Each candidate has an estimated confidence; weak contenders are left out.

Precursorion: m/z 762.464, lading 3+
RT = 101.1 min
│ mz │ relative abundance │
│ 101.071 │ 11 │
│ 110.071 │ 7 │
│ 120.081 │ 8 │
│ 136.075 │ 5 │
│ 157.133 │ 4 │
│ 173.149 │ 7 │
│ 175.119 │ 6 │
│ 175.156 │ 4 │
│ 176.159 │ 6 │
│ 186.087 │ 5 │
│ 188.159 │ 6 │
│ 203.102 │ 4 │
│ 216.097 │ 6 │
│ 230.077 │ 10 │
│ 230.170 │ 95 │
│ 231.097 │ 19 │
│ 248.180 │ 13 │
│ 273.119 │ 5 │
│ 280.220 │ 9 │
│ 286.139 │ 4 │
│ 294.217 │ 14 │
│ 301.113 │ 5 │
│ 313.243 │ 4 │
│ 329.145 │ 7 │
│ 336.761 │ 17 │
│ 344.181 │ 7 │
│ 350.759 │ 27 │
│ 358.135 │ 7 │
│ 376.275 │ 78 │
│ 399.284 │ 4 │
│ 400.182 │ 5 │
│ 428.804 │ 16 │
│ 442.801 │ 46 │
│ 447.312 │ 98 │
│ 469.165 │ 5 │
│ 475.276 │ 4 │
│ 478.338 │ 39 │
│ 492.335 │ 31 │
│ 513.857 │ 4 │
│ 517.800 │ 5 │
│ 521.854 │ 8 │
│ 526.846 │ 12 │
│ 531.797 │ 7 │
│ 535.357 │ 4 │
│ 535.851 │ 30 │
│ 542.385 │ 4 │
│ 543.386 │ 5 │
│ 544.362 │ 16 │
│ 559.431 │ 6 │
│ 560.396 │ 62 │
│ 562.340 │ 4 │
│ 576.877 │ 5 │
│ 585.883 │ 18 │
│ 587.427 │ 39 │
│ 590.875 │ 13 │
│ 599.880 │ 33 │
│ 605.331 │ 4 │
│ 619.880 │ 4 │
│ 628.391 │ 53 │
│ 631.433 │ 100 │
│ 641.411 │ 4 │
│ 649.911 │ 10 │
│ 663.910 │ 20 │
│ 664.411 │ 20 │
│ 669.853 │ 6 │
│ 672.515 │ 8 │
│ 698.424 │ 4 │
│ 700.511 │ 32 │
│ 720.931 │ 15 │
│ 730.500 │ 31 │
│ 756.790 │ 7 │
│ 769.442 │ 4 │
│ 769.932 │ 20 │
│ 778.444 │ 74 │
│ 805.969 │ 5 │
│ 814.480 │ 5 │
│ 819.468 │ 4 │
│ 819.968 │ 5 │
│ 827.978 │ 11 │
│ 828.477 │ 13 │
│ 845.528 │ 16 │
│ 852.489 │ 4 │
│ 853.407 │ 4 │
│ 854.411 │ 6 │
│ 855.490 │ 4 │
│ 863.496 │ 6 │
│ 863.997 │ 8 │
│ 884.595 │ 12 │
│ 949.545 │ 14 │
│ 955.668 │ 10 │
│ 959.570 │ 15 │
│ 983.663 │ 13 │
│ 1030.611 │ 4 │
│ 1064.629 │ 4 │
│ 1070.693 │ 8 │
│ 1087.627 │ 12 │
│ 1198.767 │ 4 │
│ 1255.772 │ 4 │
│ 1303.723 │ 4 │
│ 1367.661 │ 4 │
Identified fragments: y1 +K[TMT6plex] = 376.275 | y2 +A = 447.312 | y3 +L = 560.396 | y4 +A = 631.433 | y5 +V = 730.500 | y6 +D = 845.528 | y7 +N = 959.570 | y8 +A = 1030.611 | y9 +G = 1087.627 | b1 +[TMT6plex]-K[TMT6plex] = 587.427 | b1^2+ = 294.217 | b2 +L = 700.511 | b2^2+ = 350.759 | b3^2+ +P = 399.284 | b4 +S = 884.595 | b4^2+ = 442.801 | b5 +V = 983.663 | b5^2+ = 492.335 | b6 +S = 1070.693 | b6^2+ = 535.851 | b7^2+ +Q = 599.880 | b8 +G = 1255.772 | b8^2+ = 628.391 | b9^2+ +A = 663.910 | b10^2+ +N = 720.931 | b11^2+ +D = 778.444 | b12^2+ +V = 827.978 | b13^2+ +A = 863.496 | y3-18 = 542.385 | b6-18^2+ = 526.846 | b7-18^2+ = 590.875 | b8-17^2+ = 619.880 | b11-18^2+ = 769.442 | b11-17^2+ = 769.932 | b12-17^2+ = 819.468 | a1 = 559.431 | a2 = 672.515 | a5 = 955.668 | precursor-17^3+ = 756.790 | internal QG = 186.087 | internal SQ = 216.097 | internal ND = 230.077 | internal SQG = 273.119 | internal DVA = 286.139 | internal AND = 301.113 | internal NDV = 329.145 | internal GAND = 358.135 | internal ANDV = 400.182 | immonium Q = 101.071 | tag ion = 230.170 | b9^2+ isotope = 664.411 | b12-17^2+ isotope = 819.968 | b12^2+ isotope = 828.477 | b13^2+ isotope = 863.997
Peptide call: [TMT6plex]-K[TMT6plex]LPSVSQGANDVALAK[TMT6plex]
Confidence: secure, 99%
Other possibilities: none
Matched intensity: 77% | Protein: Cytospin-A (Specc1l, Q2KN98) | Protein positions: 137-152 | Species: Mus musculus | Order not shown by the fragments: none

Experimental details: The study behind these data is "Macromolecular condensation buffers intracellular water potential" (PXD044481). The sample was sourced from Mus musculus. The peptides come from proteins digested with trypsin. Mass spectrometer Q Exactive, fragmentation HCD.